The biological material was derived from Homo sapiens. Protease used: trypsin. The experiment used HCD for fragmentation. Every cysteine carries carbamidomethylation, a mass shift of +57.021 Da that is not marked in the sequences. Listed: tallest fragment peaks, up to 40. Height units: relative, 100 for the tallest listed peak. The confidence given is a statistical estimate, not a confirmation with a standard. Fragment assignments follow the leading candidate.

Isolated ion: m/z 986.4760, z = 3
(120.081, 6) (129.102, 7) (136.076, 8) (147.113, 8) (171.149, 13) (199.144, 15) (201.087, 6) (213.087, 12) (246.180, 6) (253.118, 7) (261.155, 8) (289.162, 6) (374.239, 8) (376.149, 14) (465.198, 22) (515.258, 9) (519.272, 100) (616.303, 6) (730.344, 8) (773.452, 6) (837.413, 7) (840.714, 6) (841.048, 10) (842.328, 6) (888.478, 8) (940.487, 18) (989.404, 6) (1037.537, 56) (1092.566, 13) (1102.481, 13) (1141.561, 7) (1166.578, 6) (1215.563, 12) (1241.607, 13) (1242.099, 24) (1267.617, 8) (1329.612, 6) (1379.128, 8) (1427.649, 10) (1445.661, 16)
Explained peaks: y2 +NR = 289.162; y4 +PE = 515.258; y5 +T = 616.303; y6 +N = 730.344; y8 +PL = 940.487; y9 +P = 1037.537; y9^2+ = 519.272; y10 +E = 1166.578; y11 +T = 1267.617; y19^2+ = 1141.561; y21^2+ +AE = 1241.607; b13-17^2+ = 837.413; int(AE) = 201.087; F immonium = 120.081; Y immonium = 136.076; y21^2+ M+1 = 1242.099
Sequences that fit:
  (+43.01)-YLRAEPEDHYFLLTEPPLNTPENR, very likely, 90%
Elemental formula: C133H197N35O42 | Calculated mass: 2956.4355 Da | Precursor error: -9.9 ppm | Protein match: Actin-related protein 3 (ACTR3, P61158) | Protein positions: 100-123 | Taxon: Homo sapiens | Observed mass: 2956.406 Da | Order not fixed by the main ion series: Y1-R3, A4-E5, P6-L13, P17-L18, P21-E22, N23-R24